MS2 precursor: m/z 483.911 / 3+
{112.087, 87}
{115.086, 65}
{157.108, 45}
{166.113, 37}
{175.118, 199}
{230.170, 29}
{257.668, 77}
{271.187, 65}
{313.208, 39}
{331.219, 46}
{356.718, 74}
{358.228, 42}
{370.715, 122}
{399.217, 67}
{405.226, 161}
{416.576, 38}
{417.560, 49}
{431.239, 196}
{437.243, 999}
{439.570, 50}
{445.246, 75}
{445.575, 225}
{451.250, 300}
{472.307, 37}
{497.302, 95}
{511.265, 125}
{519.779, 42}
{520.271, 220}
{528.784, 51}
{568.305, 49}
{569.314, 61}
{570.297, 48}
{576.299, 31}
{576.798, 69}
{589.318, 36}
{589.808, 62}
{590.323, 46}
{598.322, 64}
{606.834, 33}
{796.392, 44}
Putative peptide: [TMT6plex]-QRPES[Phospho]PDRR
Confidence: 99%
Modifications: a TMT 6/10/11-plex tag on the N-terminus and phosphorylation on S5
Elemental formula: C53[13C]4H98N20[15N]O21P
Calculated mass: 1448.7088 Da
Matched intensity: 34%
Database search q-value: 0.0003
Source protein: Uncharacterized protein (CHLRE_08g358561v5, A0A2K3DGA2)
Organism: Chlamydomonas reinhardtii
Observed mass: 1448.711 Da
Fragment annotation:
451.250 → precursor-98^3
175.118 → y1
405.226 → b5-98^2
511.265 → b7-98^2
370.715 → b4^2
497.302 → b2-17
112.087 → immonium R-17
257.668 → b2^2
331.219 → y2
157.108 → y1-18
358.228 → b1
313.208 → y2-18
166.113 → y2^2
589.318 → b8-98^2
230.170 → whole tag

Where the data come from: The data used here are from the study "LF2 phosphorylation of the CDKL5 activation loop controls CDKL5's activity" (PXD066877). Source organism: Chlamydomonas reinhardtii. The digest was prepared with trypsin. Fragmentation was done with HCD.